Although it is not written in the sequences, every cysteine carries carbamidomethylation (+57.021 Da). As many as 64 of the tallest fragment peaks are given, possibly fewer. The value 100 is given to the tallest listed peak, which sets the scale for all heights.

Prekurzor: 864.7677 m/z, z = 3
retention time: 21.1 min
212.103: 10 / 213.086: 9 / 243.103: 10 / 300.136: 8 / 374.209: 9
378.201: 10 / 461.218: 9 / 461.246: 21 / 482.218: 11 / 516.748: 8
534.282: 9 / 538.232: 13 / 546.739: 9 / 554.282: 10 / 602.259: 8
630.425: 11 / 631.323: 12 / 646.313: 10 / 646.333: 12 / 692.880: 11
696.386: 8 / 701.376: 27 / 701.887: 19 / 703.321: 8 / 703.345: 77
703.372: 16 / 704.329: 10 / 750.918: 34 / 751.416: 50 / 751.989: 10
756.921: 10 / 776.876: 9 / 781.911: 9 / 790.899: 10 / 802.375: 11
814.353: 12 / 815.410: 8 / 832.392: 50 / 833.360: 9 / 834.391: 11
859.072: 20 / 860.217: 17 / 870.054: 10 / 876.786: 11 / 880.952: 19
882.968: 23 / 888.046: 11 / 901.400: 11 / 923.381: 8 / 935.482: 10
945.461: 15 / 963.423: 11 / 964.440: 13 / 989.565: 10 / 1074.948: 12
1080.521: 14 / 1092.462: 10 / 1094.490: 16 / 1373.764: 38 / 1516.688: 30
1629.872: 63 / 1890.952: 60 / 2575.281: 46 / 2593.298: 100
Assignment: KGELLYTLASPDIVEMEGNASQAR
Est. probability: 0.90
PTMs: none | Monoisotopic mass: 2591.2901 Da | Mass error: -3.4 ppm | Intensity explained: 42% | Cleavages seen: 10 of 23 | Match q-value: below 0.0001 | Protein: Membrane-fusion protein-like protein (Amuc_1060, B2UR01) | Taxon: Akkermansia muciniphila
Peaks accounted for: y3 374.209; int LYT 378.201; y4 461.246; y9^2 482.218; y10-NH3^2 538.232; y10^2 546.739; int PDIVE 554.282; y6 646.333; b13-NH3^2 692.880; b13^2 701.376; y7 703.345; b14^2 750.918; b14^2 13C 751.416; y15^2 802.375; y8 832.392; b16^2 880.952; y9 963.423; b9 989.565; y10 1092.462; y14 1516.688; b15 1629.872

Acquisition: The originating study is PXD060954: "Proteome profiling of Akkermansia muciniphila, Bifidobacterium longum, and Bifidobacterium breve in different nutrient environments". The analysed material came from Akkermansia muciniphila ATCC BAA-835. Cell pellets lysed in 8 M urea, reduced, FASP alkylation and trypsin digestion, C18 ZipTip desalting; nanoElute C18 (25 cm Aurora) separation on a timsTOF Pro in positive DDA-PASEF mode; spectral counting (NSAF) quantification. Digestion was done with trypsin. Spectra from timsTOF Pro.